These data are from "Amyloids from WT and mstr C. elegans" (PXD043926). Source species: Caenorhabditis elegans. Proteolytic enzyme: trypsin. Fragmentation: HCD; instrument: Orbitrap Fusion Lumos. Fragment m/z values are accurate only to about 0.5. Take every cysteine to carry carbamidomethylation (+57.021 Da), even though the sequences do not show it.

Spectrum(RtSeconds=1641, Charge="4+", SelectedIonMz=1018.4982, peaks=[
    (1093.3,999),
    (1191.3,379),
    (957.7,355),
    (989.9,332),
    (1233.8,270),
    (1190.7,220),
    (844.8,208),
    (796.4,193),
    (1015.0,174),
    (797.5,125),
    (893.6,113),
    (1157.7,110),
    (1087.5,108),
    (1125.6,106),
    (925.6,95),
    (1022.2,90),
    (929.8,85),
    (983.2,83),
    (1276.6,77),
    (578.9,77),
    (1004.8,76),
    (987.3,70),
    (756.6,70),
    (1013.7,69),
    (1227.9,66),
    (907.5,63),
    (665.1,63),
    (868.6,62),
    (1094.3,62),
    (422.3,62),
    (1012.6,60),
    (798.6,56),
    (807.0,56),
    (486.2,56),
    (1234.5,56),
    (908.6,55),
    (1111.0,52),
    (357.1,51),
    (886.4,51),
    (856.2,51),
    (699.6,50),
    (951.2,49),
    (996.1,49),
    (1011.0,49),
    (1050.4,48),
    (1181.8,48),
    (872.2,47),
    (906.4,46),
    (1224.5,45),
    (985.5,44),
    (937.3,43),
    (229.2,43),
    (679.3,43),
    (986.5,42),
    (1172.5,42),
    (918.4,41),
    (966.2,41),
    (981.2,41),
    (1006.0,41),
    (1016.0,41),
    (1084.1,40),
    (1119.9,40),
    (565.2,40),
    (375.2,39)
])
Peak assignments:
mz,ion
375.2,y(3) +QEV
796.4,y(7)
925.6,y(8) +E
957.7,y(16)^2
1022.2,y(17)^2 +E
906.4,b(8)
578.9,b(10)^2 +LH
1015.0,b(20)^2
1190.7,b(33)^3
229.2,y(2)-H2O
486.2,y(4)-NH3
907.5,y(8)-H2O
893.6,b(17)^2 or y(15)^2
797.5,y(7) 13C
Sequence: VDLGRLHDLHGDSITVGADGEKVDRPDDYEPPVQQEV (0.90)
Modified residues: none | Chemical formula: C174H272N50O63 | Theoretical neutral mass: 4069.9617 Da | Mass error: +0.5 ppm | Matched intensity: 26% | Cleavages seen: 8 of 36 | From protein: Small ribosomal subunit protein eS1 (rps-3A, P48154) | Protein's organism: Caenorhabditis elegans